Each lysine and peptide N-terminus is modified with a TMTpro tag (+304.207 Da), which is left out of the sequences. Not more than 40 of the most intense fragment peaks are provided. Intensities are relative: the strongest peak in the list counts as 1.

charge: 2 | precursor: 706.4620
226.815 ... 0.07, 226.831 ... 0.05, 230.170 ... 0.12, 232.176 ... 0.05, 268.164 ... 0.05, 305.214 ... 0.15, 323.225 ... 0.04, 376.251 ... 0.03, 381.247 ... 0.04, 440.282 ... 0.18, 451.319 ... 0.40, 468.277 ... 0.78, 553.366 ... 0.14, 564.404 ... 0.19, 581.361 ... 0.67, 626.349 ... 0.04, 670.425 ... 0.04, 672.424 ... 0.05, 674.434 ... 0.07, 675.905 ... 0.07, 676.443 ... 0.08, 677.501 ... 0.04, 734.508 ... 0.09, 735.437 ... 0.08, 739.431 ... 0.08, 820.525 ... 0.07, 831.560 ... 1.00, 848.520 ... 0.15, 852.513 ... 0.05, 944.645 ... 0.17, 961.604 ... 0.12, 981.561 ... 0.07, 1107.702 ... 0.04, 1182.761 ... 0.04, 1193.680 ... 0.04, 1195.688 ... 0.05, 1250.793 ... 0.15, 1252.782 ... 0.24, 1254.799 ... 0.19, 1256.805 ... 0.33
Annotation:
- 451.319: y1 +K
- 564.404: y2 +I
- 734.508: y4 +GL
- 831.560: y5 +P
- 944.645: y6 +L
- 468.277: b1 +Y
- 581.361: b2 +L
- 735.437: b4 +PG
- 848.520: b5 +L
- 961.604: b6 +I
- 440.282: a1
- 553.366: a2
- 820.525: a5
- 268.164: int LPG
- 381.247: int LPGL
- 305.214: whole tag
First choice: YLPGLIK
P(correct): 0.99
Modified residues: only the fixed ones
Formula: C56[13C]14H116N10[15N]4O15
Calculated monoisotopic mass: 1410.9096 Da
Cleavages seen: 6 of 6
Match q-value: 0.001
Observed mass: 1410.909 Da

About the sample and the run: Proteins were subjected to digestion with trypsin. Analysis was carried out on Orbitrap Fusion Lumos.